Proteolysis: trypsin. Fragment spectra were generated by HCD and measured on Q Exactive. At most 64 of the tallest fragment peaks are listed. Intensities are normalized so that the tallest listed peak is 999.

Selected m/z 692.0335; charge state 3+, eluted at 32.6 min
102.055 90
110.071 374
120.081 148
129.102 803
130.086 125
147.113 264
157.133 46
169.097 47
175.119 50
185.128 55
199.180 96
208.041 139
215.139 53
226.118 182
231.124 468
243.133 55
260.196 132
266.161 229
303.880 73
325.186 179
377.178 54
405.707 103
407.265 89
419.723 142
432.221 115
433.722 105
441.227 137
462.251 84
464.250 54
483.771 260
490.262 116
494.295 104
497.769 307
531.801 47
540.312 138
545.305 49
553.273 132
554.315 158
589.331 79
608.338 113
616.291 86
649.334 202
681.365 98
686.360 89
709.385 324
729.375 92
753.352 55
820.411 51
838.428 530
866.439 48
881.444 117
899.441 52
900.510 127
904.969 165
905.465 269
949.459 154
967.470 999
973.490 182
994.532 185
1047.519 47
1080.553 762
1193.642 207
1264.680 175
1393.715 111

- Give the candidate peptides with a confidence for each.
  KHSAEKEALLEETNSFLK
Estimated confidence: near certain

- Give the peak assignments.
  147.113 (y1); 260.196 (y2); 407.265 (y3); 494.295 (y4); 608.338 (y5); 709.385 (y6); 838.428 (y7); 419.723 (y7²⁺); 967.470 (y8); 1080.553 (y9); 1193.642 (y10); 1264.680 (y11); 1393.715 (y12); 904.969 (y16²⁺); 973.490 (y17²⁺); 649.334 (y17³⁺); 266.161 (b2); 553.273 (b5); 681.365 (b6); 405.707 (b7²⁺); 881.444 (b8); 441.227 (b8²⁺); 994.532 (b9); 497.769 (b9²⁺); 554.315 (b10²⁺); 129.102 (y1-H2O); 130.086 (y1-NH3); 820.411 (y7-H2O); 949.459 (y8-H2O); 432.221 (b8-H2O²⁺); 545.305 (b10-H2O²⁺); 899.441 (b16-NH3²⁺); 686.360 (precursor-NH3³⁺); 157.133 (int AL-CO); 185.128 (int AL); 215.139 (int LE-CO); 243.133 (int LE); 102.055 (imm(E)); 110.071 (imm(H)); 120.081 (imm(F)); 905.465 (y16²⁺ 13C)